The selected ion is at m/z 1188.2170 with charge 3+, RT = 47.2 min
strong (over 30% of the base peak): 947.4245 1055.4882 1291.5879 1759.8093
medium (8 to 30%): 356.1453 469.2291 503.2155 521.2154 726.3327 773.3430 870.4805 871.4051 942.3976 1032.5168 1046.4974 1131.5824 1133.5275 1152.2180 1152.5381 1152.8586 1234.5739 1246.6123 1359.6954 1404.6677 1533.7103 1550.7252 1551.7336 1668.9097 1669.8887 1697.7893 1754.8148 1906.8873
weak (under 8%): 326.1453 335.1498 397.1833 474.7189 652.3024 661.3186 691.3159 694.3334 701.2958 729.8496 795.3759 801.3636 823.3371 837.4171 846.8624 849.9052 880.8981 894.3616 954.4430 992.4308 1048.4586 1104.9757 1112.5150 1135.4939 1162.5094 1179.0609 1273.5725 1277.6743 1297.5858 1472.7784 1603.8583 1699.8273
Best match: (+42.01)-MSPWDM(+15.99)ELIPNNAVFPEELGTSVPLTDGEC(+57.02)R [85%]
Calculated mass: 3561.6102 Da; Intensity explained: 48%; From protein: PH-interacting protein (PHIP, Q8WWQ0); Residues: 1115-1145; Organism: Homo sapiens; Measured neutral mass: 3561.629 Da; Residues the ladder does not order: M1-V14, P16-E17, P24-D27, G28-E29, C30-R31
Fragment assignments: int PNN = 326.1453; y2 = 335.1498; int PEE = 356.1453; int PNNA = 397.1833; int PEEL = 469.2291; int FPEE = 503.2155; y4 = 521.2154; y13-NH3++ = 694.3334; y16-H2O++ = 871.4051; y8 = 947.4245; y9 = 1046.4974; y10 = 1133.5275; y11 = 1234.5739; y12-H2O = 1273.5725; y12 = 1291.5879; y13 = 1404.6677; y14 = 1533.7103; y16 = 1759.8093; y17 = 1906.8873

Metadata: The material is from Homo sapiens. Sample details: run type: fraction series; strain: MHCC97H; material: cells; health: hepatocellular carcinoma; method: Q Exactive, data-dependent LC-MS/MS; fraction: fraction 9. Fragmentation | HCD.